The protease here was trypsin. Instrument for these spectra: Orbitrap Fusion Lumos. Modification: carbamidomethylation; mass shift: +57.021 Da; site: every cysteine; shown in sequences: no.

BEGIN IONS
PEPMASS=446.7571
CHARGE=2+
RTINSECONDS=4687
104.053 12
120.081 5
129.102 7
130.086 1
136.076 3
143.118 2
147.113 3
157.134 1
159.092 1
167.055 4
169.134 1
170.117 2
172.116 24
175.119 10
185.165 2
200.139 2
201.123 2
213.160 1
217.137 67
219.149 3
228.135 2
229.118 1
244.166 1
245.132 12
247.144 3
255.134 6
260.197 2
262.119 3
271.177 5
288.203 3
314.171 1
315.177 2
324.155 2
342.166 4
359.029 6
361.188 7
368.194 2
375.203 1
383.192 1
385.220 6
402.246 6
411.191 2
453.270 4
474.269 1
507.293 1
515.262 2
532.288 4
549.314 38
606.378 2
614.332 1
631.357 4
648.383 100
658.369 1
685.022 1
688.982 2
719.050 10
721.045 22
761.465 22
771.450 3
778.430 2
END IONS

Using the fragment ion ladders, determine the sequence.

Converting the precursor at m/z 446.7571 (2+) to neutral mass gives 891.500 Da.

Stepping through the y ions from the C-terminus, beginning from water plus a proton (19.018):
y1 175.119: +156.101 = R
y2 288.203: +113.084 = L/I
y3 402.246: +114.043 = N
y4 549.314: +147.068 = F
y5 648.383: +99.069 = V
y6 761.465: +113.082 = L/I
Gap from the last y ion to MH+: 131.04 = M

The peptide assignment is MIVFNLR, for which the calculated mass is 891.500 Da. These steps cannot tell L from I.

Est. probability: 99%
Peaks accounted for: 104.05 [Imm-M] | 120.08 [Imm-F] | 175.12 [y1] | 185.17 [internal IV-CO] | 200.14 [internal NL-CO] | 213.16 [internal IV] | 217.14 [a2] | 219.15 [internal VF-CO] | 228.14 [internal NL] | 245.13 [b2] | 247.14 [internal VF] | 262.12 [internal FN] | 271.18 [y2-NH3] | 288.20 [y2] | 361.19 [internal VFN] | 375.20 [internal FNL] | 385.22 [y3-NH3] | 402.25 [y3] | 474.27 [internal IVFN] | 532.29 [y4-NH3] | 549.31 [y4] | 631.36 [y5-NH3] | 648.38 [y5] | 761.47 [y6]